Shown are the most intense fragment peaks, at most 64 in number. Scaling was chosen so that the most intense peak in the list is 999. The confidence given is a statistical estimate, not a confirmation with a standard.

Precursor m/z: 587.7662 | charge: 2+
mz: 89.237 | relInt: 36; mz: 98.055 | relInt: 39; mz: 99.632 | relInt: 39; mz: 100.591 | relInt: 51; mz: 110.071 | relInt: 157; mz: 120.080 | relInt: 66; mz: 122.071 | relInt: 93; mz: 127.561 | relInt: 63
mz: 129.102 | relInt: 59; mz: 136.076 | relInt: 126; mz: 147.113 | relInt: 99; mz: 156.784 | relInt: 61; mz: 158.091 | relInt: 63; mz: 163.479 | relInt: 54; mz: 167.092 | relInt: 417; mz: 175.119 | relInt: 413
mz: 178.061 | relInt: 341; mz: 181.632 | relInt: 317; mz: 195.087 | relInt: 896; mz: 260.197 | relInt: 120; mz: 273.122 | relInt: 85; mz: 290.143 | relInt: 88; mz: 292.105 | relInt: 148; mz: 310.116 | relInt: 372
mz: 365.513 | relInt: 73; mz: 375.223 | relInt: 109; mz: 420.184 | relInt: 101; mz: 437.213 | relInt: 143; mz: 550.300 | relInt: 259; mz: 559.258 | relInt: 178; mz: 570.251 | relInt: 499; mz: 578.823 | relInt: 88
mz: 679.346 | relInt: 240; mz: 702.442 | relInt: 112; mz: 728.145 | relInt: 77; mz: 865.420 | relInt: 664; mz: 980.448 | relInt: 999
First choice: GHDWELFDR (99%)
Mass error: -2.1 ppm
Matched intensity: 68%
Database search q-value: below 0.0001
Neutral mass: 1173.518 Da
Stretches of unproven order: none
Peak labels: 175.119 -> y1 +R, 290.143 -> y2 +D, 437.213 -> y3 +F, 550.300 -> y4 +L, 679.346 -> y5 +E, 865.420 -> y6 +W, 980.448 -> y7 +D, 559.258 -> y8^2+ +H, 195.087 -> b2 +GH, 310.116 -> b3 +D, 158.091 -> y1-NH3, 273.122 -> y2-NH3, 420.184 -> y3-NH3, 292.105 -> b3-H2O, 167.092 -> a2, 110.071 -> H immonium, 120.080 -> F immonium

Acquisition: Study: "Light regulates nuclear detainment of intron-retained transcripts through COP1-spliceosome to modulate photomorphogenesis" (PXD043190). The biological material was derived from Arabidopsis thaliana. Experimental condition: genotype: DCS2 overexpression (YFP tag); treatment: immunoprecipitation bait DCS2 (YFP tag). Protease: trypsin. Spectra were recorded on Orbitrap Fusion using HCD fragmentation.